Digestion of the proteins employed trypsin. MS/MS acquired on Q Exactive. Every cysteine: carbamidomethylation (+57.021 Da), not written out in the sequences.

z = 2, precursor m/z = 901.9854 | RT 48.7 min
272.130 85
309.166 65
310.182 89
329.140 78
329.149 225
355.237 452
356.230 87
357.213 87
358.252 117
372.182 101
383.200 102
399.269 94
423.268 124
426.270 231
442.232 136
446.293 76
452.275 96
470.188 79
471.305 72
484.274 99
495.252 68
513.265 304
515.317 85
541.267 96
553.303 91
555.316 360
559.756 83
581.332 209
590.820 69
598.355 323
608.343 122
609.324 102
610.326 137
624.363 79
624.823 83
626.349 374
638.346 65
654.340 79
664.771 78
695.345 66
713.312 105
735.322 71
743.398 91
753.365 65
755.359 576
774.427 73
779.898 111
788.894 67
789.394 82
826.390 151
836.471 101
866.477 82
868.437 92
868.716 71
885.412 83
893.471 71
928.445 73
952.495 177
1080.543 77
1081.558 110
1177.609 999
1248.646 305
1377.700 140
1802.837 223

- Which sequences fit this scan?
  ILQAEAPGASAEEIIYK 99%

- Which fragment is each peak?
  y2 at 310.182; y3 at 423.268; y8 at 952.495; y10 at 1080.543; y11 at 1177.609; y12 at 1248.646; y12 2+ at 624.823; y13 at 1377.700; y15 2+ at 788.894; b3 at 355.237; b4 at 426.270; b5 at 555.316; b6 at 626.349; y15-H2O 2+ at 779.898; b6-H2O at 608.343; b6-NH3 at 609.324; a6 at 598.355; prec-NH3 2+ at 893.471; int. LQAE at 442.232; y15 2+ iso1 at 789.394

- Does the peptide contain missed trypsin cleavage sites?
  No.

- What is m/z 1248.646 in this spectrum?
  Peak at m/z 1248.646, assigned y12: the last 12 residues (APGASAEEIIYK), charge 1+.

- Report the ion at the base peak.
  For m/z 1177.609, the assignment is y11: the last 11 residues (PGASAEEIIYK), charge 1+.

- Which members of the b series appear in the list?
  b3, b4, b5 and b6.